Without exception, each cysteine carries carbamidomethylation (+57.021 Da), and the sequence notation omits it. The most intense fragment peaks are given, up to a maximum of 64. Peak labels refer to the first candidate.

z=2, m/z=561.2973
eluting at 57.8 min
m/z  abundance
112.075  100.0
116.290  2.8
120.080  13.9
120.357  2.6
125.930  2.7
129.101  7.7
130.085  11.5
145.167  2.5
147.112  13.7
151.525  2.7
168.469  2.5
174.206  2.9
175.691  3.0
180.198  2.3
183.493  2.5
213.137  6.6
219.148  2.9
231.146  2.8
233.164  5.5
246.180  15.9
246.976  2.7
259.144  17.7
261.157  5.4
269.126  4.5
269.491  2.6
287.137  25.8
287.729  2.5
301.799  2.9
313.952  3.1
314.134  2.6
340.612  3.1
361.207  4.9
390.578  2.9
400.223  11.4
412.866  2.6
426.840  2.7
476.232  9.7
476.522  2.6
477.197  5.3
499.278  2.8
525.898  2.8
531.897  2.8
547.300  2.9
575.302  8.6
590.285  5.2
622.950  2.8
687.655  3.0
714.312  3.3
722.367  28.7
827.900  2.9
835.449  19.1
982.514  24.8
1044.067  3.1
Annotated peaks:
a1: 112.075
imm(F): 120.080
y1-H2O: 129.101
y1-NH3: 130.085
y1: 147.112
internal FI-CO: 233.164
y2: 246.180
a2: 259.144
internal FI: 261.157
b2-H2O: 269.126
b2: 287.137
y3: 361.207
b3: 400.223
y4: 476.232
internal FVDD: 477.197
y5: 575.302
y6: 722.367
y7: 835.449
y8: 982.514
Assignment: [+42.0106]-PFIFVDDVK
Probability correct: 0.99
Modifications: acetylation on the N-terminus; Molecular formula: C55H80N10O15; Theoretical neutral mass: 1120.5805 Da; Matched intensity: 77%; Protein: Secernin-1 (SCRN1, Q12765); Position in protein: 307-315; Taxon: Homo sapiens; Residues whose order the peaks leave open: none

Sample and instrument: The biological material was derived from Homo sapiens. Protease used: trypsin. Fragmentation was carried out by HCD.